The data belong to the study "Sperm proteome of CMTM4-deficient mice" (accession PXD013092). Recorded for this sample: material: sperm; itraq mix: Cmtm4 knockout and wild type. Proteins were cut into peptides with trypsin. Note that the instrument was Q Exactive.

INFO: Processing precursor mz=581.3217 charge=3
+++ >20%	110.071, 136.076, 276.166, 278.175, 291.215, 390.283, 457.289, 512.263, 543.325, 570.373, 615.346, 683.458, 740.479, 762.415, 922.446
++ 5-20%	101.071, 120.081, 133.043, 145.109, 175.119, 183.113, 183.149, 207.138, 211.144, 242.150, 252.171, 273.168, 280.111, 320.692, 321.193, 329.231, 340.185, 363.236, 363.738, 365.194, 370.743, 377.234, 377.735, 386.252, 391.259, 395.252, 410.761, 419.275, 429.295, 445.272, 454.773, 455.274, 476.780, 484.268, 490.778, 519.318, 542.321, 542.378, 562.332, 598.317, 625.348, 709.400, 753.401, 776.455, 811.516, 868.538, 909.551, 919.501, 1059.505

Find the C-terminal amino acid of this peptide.
Arginine (R).

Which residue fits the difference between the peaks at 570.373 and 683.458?
The gap amounts to 113.085; the matching residue is leucine or isoleucine (L/I) at residue mass 113.084.

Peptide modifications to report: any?
Modified: yes (an iTRAQ 4-plex tag on the N-terminus and carbamidomethylation on C7).

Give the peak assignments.
101.07 (Q immonium), 110.07 (H immonium), 120.08 (F immonium), 133.04 (C(cam) immonium), 145.11 (whole tag), 175.12 (y1), 183.15 (int(PL-CO)), 211.14 (int(PL)), 242.15 (int(LQ)), 276.17 (y2), 329.23 (b2), 340.19 (int(PLE)), 410.76 (b6++), 429.30 (a3), 457.29 (b3), 490.78 (b7++), 542.38 (a4), 570.37 (b4), 598.32 (y5-NH3), 615.35 (y5), 683.46 (b5), 762.42 (y6), 922.45 (y7), 1059.51 (y8)

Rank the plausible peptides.
#1 [iTRAQ4plex]-ALQLLHC[Carbamidomethyl]FPLETR 99%

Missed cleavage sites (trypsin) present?
No site was missed.